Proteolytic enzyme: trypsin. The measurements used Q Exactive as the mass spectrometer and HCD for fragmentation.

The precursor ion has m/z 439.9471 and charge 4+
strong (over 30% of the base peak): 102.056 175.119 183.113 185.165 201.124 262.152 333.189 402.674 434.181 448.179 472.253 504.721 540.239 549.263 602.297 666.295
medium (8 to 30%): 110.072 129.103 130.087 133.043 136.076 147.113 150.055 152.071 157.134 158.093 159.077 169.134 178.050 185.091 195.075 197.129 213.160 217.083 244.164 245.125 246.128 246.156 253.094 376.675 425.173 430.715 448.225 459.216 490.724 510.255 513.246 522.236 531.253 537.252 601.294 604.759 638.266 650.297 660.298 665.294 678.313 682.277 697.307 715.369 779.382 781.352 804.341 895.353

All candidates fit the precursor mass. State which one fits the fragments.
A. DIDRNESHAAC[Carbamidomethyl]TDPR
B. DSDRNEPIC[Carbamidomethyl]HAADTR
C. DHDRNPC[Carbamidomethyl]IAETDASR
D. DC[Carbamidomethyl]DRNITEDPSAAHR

C, peptide DHDRNPC[Carbamidomethyl]IAETDASR. Matched fragment ions of the b and y series: 1 for A, 1 for B, 12 for C and 1 for D.

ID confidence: 99%
Matched peaks: y1 175.119, y2 262.152, y3 333.189, y5 549.263, y6 678.313, b2 253.094, b5 638.266, b7 895.353, b7^2 448.179, b8^2 504.721, b9^2 540.239, b10^2 604.759, y1-NH3 158.093, y2-NH3 245.125, y5-H2O 531.253, y6-H2O 660.298, Imm-E 102.056, Imm-H 110.072, Imm-C(cam) 133.043